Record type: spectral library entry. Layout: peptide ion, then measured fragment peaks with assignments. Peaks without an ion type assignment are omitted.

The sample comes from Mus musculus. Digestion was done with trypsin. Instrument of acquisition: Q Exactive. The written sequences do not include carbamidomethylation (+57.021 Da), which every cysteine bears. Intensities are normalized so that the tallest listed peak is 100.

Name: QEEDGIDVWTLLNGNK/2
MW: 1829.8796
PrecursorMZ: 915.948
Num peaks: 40
129.1021 9 y1-H2O
147.1124 7 y1
159.0914 7 Imm-W
197.1281 7 internal TL-H2O
215.1375 6 internal TL
230.1129 43 a2
240.0968 11 b2-H2O
241.0811 26 b2-NH3
258.1084 41 b2
284.0888 9 internal EDG-H2O
286.1399 7 internal DGI
302.0970 15 internal EDG
318.1769 26 y3
369.1404 12 b3-H2O
370.1238 18 b3-NH3
387.1467 9 b3
415.1903 13 y4-NH3
432.2189 68 y4
484.1651 23 b4-H2O
485.1574 17 b4-NH3
541.1831 11 b5-H2O
542.1698 57 b5-NH3
545.3027 60 y5
654.2744 12 b6-H2O
655.2580 23 b6-NH3
658.3892 32 y6
759.4401 55 y7
769.3008 22 b7-H2O
770.2913 23 b7-NH3
787.3078 14 b7
868.3760 9 b8-H2O
869.3591 15 b8-NH3
906.9406 75 prec-H2O(2+)
928.4872 20 y8-NH3
945.5123 100 y8
1044.5858 47 y9
1159.6101 94 y10
1329.7336 20 y12
1444.7548 19 y13
1573.7803 21 y14
Confidence: secure, 99%

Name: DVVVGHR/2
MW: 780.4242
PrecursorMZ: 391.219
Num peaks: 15
72.0816 49 Imm-V
88.0401 3 a1
110.0717 4 Imm-H
158.0929 3 y1-NH3
175.1188 17 y1
187.1075 100 a2
215.1025 60 b2
234.6358 4 y4(2+)
284.1707 14 y5(2+)
312.1773 3 y2
314.1704 12 b3
369.1989 41 y3
468.2667 50 y4
550.3091 3 y5-NH3
567.3357 40 y5
Confidence: secure, 98%